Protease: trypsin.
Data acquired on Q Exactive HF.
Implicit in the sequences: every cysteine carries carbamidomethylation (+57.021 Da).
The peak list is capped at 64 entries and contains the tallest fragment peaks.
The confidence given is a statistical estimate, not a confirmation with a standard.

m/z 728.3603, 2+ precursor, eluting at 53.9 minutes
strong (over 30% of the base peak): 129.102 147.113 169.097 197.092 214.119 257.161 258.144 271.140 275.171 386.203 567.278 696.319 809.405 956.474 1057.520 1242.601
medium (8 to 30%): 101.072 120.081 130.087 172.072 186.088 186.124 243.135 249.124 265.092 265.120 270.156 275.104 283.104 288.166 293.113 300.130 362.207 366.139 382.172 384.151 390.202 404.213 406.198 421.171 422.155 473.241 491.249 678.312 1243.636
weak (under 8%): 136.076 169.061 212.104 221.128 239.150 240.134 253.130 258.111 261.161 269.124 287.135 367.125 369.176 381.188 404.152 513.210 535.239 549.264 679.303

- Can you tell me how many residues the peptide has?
  12 residues long.

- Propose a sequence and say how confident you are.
    VNGQTFLEYEQK (confidence 99%)

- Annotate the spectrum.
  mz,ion
147.113,y1
275.171,y2
404.213,y3
567.278,y4
696.319,y5
809.405,y6
956.474,y7
1057.520,y8
1242.601,y10
214.119,b2
271.140,b3
129.102,y1-H2O
130.087,y1-NH3
257.161,y2-H2O
258.144,y2-NH3
386.203,y3-H2O
549.264,y4-H2O
678.312,y5-H2O
197.092,b2-NH3
253.130,b3-H2O
381.188,b4-H2O
382.172,b4-NH3
186.124,a2
172.072,internal NG
186.088,internal GQ
221.128,internal TF-CO
243.135,internal LE
249.124,internal TF
261.161,internal FL
265.120,internal EY-CO
269.124,internal GQT-H2O
275.104,internal EY-H2O
287.135,internal GQT
293.113,internal EY
300.130,internal NGQ
362.207,internal TFL
390.202,internal FLE
406.198,internal LEY
421.171,internal YEQ
422.155,internal EYE
491.249,internal TFLE
535.239,internal LEYE
101.072,Imm-Q
120.081,Imm-F
136.076,Imm-Y

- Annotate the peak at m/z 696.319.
  m/z: 696.319 | Ion: y5 | Description: the last 5 residues (EYEQK), charge 1+

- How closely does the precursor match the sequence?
  The computed m/z is 728.3594; the error is therefore +1.3 ppm.